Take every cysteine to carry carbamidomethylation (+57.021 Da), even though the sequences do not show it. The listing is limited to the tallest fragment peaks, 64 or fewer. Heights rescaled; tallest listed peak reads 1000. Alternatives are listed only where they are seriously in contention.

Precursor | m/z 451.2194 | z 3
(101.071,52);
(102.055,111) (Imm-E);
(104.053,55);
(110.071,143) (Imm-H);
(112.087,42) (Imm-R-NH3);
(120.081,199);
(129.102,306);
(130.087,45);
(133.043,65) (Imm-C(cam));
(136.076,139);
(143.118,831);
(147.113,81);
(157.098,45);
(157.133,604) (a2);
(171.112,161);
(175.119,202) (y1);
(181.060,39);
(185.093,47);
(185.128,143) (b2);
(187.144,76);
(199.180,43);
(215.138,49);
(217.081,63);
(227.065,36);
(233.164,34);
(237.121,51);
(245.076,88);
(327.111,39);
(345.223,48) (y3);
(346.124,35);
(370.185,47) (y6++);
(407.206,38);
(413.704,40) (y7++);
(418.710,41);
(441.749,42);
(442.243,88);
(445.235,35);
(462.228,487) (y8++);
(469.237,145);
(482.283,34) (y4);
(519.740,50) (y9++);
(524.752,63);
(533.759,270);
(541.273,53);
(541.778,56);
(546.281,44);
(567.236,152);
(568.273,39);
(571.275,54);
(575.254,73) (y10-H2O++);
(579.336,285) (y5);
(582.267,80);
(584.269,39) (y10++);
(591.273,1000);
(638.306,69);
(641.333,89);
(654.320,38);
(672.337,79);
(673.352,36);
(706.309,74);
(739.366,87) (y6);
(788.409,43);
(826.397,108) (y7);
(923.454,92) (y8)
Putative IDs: {"AIEDPSCPHGIR": 0.99}
Mass error: +1.0 ppm | Observed mass: 1350.636 Da | Cleavage: one end was not made by the enzyme

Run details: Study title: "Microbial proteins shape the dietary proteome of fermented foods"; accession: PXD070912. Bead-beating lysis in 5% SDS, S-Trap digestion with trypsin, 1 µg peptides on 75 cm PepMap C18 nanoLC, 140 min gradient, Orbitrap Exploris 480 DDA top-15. Cleavage enzyme: trypsin. Setup: Orbitrap Exploris 480, HCD.